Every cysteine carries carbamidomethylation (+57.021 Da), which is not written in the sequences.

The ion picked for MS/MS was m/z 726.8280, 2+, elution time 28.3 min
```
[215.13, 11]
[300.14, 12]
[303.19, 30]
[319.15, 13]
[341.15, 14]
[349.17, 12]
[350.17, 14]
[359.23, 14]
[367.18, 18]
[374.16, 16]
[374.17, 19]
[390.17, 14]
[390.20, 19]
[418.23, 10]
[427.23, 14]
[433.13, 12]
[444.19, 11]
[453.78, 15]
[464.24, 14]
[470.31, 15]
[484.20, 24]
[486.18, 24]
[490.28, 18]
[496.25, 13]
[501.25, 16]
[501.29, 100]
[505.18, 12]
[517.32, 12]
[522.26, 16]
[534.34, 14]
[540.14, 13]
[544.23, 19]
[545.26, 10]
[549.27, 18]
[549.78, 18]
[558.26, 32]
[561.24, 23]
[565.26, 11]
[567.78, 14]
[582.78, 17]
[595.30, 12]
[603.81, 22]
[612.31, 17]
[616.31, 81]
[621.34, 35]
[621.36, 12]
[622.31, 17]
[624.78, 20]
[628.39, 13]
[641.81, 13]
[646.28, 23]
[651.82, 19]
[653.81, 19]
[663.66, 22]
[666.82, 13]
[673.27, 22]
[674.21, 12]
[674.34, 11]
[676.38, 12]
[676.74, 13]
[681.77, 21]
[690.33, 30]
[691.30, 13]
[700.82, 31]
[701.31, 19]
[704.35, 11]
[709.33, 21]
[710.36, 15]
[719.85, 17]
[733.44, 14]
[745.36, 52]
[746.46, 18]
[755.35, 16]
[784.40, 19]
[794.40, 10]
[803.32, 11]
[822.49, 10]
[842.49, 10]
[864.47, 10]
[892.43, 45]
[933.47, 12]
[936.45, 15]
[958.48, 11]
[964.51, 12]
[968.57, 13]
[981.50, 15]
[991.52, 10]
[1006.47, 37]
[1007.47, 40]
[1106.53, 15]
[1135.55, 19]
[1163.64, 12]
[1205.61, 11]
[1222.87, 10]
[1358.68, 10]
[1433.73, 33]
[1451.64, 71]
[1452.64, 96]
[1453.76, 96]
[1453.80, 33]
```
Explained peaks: y4 (501.29); y5 (616.31); y6 (745.36); y7 (892.43); y8+i (1007.47); y8 (1006.47); b5 (561.24); b5-NH3 (544.23); y9²⁺ (567.78); b6-NH3 (691.30); b3 (319.15)
Proposed peptide: GNFQNFEDPTQR
Match confidence: 0.90
Mods: none
Elemental formula: C62H89N19O22
Theoretical neutral mass: 1451.6430 Da
Explained intensity: 21%
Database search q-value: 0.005
Observed mass: 1451.641 Da
Order taken from the database: G1-F3, P9-R12

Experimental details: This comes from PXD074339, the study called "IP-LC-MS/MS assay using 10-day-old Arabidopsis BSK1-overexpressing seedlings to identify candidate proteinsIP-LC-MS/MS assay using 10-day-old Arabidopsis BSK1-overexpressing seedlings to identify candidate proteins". The sample derives from Arabidopsis thaliana. Experimental condition: material: seedlings; time: 10 days; extract: anti-GFP immunoprecipitation. The enzyme used for digestion was trypsin. Instrument = timsTOF Pro; fragmentation = CID.